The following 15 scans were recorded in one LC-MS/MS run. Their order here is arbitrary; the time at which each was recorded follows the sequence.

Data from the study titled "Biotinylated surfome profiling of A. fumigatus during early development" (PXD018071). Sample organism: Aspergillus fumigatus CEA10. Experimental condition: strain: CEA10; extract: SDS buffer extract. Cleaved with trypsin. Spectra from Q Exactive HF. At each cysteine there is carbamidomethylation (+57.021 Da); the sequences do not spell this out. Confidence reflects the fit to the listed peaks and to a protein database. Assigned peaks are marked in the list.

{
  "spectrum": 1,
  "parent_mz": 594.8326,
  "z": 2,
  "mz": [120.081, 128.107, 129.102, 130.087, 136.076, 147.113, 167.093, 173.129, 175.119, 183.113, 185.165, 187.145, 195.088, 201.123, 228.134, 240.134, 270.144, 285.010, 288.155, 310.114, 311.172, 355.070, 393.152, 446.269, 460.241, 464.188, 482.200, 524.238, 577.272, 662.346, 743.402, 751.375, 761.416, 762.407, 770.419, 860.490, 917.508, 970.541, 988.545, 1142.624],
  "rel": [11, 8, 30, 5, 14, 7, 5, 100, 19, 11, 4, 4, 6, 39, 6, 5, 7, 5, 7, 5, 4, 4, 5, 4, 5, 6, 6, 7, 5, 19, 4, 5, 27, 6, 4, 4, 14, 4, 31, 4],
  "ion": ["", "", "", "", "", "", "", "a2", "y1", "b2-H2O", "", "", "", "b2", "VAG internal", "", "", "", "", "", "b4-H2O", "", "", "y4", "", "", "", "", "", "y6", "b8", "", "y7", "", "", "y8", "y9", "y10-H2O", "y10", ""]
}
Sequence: TVAGVVSETLGR
Reliability: 99%
Could also be: none in contention
tR = 77.9 min

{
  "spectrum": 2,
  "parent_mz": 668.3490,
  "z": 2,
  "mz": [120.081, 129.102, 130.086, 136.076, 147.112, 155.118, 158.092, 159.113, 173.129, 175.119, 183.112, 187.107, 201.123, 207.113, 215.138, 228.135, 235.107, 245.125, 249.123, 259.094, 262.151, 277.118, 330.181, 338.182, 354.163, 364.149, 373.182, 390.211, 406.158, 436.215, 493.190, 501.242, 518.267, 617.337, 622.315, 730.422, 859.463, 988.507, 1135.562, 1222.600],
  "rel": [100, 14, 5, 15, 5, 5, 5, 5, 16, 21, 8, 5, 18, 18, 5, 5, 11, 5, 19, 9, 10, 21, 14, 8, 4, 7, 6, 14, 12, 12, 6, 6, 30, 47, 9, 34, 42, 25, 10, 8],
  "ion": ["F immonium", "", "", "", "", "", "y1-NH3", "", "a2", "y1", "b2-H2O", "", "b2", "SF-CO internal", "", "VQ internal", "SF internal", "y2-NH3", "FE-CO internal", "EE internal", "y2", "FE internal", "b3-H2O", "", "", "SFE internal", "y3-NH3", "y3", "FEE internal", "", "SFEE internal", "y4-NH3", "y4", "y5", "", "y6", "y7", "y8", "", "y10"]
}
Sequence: LSFEEIVQQSR
Reliability: 99%
Could also be: none in contention
tR = 83.0 min

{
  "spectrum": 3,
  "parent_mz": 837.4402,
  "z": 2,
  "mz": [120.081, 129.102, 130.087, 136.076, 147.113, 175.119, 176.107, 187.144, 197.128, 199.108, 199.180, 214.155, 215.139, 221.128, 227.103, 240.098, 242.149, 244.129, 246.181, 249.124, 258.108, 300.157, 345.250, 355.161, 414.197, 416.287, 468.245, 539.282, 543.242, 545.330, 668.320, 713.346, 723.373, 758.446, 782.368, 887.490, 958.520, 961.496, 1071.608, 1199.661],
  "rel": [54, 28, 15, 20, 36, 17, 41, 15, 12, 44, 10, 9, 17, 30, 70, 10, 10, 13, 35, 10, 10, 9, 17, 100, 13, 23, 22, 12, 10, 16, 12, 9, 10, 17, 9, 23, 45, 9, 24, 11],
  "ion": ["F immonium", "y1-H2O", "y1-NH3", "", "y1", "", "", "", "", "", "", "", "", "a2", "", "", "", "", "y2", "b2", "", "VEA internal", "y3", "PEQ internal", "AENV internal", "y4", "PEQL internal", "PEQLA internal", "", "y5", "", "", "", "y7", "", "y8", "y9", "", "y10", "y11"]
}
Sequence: FTPEQLAENVEAVVK
Reliability: 99%
Could also be: none in contention
tR = 89.0 min

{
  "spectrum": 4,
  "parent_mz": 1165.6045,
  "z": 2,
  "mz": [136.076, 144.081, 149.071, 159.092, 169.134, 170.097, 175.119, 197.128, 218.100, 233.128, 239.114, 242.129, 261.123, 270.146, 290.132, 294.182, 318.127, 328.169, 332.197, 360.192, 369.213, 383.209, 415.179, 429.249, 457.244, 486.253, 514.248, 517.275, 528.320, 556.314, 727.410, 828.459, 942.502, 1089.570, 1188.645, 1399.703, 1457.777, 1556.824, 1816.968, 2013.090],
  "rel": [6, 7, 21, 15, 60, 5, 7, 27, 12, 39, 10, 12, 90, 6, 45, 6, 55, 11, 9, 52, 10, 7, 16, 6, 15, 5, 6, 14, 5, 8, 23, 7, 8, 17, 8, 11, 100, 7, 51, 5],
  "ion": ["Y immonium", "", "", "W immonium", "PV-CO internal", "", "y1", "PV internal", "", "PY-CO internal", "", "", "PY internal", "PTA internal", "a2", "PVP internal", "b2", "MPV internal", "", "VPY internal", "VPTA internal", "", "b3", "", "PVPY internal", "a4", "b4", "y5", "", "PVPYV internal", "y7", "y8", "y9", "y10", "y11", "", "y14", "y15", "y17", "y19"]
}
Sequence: WMPVPYVPTAVFNTPLPSSAR
Reliability: 99%
Could also be: none in contention
tR = 91.3 min

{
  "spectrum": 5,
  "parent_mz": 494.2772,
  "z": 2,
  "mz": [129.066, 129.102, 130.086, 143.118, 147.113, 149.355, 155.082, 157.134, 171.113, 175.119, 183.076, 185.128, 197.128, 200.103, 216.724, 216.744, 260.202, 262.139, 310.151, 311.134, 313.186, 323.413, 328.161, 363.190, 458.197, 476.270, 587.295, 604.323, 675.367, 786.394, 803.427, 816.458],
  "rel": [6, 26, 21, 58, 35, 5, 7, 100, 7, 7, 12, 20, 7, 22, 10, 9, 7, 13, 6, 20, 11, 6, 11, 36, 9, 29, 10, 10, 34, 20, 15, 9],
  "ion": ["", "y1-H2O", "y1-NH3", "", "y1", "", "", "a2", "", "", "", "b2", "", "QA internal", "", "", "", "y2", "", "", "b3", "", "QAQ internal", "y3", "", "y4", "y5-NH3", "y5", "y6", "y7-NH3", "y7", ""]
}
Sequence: ALQAQITDK
Reliability: 99%
Could also be: none in contention
tR = 32.4 min

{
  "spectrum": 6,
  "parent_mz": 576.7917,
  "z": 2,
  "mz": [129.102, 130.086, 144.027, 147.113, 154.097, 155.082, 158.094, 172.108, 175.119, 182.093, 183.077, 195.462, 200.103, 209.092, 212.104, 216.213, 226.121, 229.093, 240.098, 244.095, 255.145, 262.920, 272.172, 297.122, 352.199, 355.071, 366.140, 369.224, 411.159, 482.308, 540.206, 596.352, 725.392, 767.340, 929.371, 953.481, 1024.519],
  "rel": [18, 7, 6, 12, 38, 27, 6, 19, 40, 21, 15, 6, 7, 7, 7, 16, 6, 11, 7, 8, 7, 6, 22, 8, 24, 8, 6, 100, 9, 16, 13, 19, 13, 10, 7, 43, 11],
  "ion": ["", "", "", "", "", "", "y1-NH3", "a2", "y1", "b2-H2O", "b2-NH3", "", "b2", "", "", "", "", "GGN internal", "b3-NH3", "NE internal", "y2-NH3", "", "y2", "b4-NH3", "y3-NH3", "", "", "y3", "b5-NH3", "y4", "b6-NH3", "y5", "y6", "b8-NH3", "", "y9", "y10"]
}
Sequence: QAGGNENLPPR
Reliability: 99%
Could also be: none in contention
tR = 25.3 min

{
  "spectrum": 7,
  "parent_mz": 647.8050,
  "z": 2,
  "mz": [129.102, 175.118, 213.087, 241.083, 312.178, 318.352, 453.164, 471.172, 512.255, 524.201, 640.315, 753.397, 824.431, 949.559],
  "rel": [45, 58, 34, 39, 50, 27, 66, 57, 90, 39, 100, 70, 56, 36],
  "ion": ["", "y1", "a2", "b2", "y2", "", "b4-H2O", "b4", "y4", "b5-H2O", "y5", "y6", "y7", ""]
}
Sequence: [Gln->pyro-Glu]-QEETALQAEHR
Reliability: 99%
Could also be: none in contention
tR = 32.5 min

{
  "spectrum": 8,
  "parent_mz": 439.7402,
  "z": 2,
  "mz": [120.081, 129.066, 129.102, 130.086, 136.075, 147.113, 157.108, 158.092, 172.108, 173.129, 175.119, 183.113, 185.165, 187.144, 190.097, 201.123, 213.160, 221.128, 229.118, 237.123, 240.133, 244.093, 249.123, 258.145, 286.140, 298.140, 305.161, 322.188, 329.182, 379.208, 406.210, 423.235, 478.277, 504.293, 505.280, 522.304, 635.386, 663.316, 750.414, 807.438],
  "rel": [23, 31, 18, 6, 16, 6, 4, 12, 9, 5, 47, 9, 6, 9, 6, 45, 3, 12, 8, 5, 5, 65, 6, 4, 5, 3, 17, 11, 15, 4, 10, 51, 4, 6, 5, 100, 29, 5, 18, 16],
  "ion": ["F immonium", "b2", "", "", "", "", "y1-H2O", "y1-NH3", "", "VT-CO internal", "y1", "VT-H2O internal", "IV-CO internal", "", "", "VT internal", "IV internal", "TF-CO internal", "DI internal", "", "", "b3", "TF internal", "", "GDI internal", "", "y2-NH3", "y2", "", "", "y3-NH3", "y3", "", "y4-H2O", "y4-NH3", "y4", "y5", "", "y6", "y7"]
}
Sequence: AGDIVTFR
Reliability: 99%
Could also be: none in contention
tR = 75.5 min

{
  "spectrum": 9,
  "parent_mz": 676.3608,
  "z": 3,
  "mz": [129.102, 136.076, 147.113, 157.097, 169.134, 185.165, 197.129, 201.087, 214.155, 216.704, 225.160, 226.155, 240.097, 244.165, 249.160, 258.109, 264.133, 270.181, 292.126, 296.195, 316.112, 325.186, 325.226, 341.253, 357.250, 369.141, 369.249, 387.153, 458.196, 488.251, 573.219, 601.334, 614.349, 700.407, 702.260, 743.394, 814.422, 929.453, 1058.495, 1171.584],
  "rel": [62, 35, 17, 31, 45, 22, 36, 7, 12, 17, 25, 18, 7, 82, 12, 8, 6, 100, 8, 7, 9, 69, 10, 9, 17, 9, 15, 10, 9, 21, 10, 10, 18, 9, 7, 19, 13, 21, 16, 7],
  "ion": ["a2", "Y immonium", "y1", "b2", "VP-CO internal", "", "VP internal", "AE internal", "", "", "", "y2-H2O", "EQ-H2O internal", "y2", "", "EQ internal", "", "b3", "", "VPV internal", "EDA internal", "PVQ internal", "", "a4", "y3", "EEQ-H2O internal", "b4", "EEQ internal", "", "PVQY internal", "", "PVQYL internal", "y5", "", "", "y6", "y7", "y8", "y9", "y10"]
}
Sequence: GVIVPVQYLEDAEEQLPK
Reliability: 99%
Could also be: none in contention
tR = 80.5 min

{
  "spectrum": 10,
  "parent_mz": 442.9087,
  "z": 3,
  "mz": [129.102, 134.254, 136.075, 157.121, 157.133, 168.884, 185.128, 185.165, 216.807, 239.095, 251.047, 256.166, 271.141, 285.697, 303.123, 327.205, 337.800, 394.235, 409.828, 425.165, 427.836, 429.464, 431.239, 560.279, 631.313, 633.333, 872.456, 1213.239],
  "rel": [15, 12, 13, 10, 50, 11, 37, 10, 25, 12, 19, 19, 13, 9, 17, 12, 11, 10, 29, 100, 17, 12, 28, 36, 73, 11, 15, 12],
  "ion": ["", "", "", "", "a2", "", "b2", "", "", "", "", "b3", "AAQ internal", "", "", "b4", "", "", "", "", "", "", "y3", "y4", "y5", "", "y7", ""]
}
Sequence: ALAAQQLAEQQR
Reliability: 99%
Could also be: none in contention
tR = 27.9 min

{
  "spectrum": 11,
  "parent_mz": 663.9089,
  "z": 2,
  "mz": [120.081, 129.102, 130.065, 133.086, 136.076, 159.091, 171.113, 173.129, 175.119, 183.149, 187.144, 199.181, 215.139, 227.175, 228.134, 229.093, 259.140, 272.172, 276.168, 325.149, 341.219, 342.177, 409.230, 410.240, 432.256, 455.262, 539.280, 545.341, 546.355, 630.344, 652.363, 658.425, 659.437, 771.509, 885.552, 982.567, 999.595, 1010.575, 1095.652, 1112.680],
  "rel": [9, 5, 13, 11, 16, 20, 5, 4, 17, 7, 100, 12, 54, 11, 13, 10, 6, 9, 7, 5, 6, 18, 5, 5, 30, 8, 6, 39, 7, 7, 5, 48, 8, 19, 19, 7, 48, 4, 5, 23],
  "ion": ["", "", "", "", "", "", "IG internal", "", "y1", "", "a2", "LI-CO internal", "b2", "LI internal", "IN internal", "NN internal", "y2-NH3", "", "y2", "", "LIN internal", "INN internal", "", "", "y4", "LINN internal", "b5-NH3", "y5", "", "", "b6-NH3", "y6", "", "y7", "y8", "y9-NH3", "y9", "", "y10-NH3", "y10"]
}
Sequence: TLINNLIIGVTR
Reliability: 99%
Could also be: none in contention
tR = 89.9 min

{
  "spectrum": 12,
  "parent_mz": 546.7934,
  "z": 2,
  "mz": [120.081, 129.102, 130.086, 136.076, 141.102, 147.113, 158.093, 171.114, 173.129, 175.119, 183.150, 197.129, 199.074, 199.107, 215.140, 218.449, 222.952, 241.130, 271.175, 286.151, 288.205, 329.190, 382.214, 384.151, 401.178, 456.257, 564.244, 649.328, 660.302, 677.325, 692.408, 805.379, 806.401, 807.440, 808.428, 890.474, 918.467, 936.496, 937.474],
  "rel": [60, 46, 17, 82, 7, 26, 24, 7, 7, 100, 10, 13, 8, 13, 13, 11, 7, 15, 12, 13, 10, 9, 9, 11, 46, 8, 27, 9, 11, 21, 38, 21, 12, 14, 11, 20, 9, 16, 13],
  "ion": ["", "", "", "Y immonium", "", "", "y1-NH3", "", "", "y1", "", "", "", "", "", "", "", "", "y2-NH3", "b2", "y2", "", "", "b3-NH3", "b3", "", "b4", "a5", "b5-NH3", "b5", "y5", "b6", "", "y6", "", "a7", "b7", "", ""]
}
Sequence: REDYIQLR
Reliability: 99%
Could also be: none in contention
tR = 79.5 min

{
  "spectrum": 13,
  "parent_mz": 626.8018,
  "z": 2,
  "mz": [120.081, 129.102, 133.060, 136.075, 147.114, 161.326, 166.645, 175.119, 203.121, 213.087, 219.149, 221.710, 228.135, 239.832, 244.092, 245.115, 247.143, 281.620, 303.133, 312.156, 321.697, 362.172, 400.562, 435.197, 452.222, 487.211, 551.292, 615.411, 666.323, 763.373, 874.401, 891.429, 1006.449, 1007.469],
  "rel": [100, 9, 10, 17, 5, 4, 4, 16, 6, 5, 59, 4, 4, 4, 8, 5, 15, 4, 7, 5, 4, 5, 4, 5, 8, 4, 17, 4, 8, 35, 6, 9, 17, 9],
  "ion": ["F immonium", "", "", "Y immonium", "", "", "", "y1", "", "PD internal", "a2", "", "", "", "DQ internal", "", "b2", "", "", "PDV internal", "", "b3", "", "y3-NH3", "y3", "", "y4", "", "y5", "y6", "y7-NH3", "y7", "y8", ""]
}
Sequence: FVDQPDVYNR
Reliability: 99%
Could also be: none in contention
tR = 69.5 min

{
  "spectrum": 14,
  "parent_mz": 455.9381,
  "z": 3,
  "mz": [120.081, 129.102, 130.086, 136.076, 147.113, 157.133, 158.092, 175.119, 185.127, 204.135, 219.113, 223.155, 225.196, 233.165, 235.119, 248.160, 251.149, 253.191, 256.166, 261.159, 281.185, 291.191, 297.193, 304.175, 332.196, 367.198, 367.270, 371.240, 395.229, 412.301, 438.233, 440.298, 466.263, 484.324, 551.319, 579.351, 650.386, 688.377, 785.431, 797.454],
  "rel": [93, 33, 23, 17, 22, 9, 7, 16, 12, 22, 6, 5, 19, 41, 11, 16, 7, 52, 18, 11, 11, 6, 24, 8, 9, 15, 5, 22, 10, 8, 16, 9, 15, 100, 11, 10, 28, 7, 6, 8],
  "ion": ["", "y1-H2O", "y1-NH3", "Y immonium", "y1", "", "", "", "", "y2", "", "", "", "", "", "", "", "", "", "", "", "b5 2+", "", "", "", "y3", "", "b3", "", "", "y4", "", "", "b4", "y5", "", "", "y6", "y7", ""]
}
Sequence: RITIPPHLAYGK
Reliability: 99%
Could also be: none in contention
tR = 88.4 min

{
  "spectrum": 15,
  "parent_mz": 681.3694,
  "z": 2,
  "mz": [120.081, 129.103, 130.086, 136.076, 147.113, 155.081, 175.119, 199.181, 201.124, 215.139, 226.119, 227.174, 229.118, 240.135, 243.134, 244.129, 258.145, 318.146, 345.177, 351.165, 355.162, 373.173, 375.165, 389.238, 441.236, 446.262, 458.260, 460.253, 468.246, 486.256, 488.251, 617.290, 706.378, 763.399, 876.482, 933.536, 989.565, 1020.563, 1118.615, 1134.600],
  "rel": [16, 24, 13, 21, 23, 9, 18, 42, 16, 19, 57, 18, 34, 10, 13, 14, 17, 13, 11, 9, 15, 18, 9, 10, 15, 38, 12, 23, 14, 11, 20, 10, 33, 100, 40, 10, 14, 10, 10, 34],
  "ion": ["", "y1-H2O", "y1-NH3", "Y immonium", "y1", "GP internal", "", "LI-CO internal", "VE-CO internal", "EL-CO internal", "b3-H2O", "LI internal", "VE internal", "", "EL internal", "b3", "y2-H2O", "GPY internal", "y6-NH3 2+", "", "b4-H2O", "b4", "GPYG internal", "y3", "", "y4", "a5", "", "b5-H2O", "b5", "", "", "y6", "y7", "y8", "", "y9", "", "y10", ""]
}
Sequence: GSVELIGPYGLEK
Reliability: 99%
Could also be: none in contention
tR = 82.5 min